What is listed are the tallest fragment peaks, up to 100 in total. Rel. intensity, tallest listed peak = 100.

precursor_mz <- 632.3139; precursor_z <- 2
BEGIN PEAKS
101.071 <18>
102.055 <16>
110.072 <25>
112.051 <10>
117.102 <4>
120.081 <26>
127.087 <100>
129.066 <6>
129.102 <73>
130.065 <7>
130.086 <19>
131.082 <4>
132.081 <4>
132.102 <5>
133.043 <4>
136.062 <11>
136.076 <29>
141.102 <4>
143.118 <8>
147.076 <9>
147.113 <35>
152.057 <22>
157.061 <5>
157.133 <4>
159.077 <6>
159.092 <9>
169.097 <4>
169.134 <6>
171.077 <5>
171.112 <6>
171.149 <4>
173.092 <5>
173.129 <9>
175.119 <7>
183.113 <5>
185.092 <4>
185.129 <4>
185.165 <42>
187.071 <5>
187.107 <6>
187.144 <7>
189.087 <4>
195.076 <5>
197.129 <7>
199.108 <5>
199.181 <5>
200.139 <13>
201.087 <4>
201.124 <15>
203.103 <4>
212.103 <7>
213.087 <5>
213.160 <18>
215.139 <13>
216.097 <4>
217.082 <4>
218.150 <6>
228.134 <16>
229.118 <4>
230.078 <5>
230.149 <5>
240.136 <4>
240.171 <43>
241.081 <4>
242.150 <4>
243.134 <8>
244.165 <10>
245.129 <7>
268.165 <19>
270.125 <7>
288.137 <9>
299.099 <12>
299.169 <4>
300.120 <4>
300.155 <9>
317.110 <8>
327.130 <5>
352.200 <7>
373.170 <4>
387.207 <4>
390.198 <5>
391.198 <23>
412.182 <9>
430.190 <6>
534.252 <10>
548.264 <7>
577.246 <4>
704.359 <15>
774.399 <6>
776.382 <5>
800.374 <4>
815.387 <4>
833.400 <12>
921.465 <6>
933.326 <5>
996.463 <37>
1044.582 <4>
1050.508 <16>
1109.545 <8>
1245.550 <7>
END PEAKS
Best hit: (cam)-PLYEGLGSGGEK
Reliability: probable
Mods: carbamidomethylation on the N-terminus
Theoretical neutral mass: 1262.6143 Da
Mass error: -0.8 ppm
Matched intensity: 41%
Bond coverage: 7 of 11
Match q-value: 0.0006
Species: Mus musculus
Observed mass: 1262.613 Da
Residues the ladder does not order: G5-L6, G7-S8, G9-E11
Identified fragments: 102.06 -> imm(E), 127.09 -> a1, 129.10 -> y1-H2O, 130.09 -> y1-NH3, 136.08 -> imm(Y), 147.11 -> y1, 228.13 -> int. GLG, 240.17 -> a2, 268.17 -> b2, 300.16 -> int. EGL, 373.17 -> y4-NH3, 390.20 -> y4, 534.25 -> y6, 704.36 -> y8, 815.39 -> y9-H2O, 833.40 -> y9, 996.46 -> y10, 1109.55 -> y11

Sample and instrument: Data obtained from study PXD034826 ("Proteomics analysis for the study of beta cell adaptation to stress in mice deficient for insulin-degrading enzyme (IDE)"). The sample was prepared from Mus musculus. Conditions of this sample: strain: NOD; material: pancreatic islets. Protein cleavage by trypsin. Instrument for these spectra: timsTOF. Note that fragments of known charge are reported as if singly charged.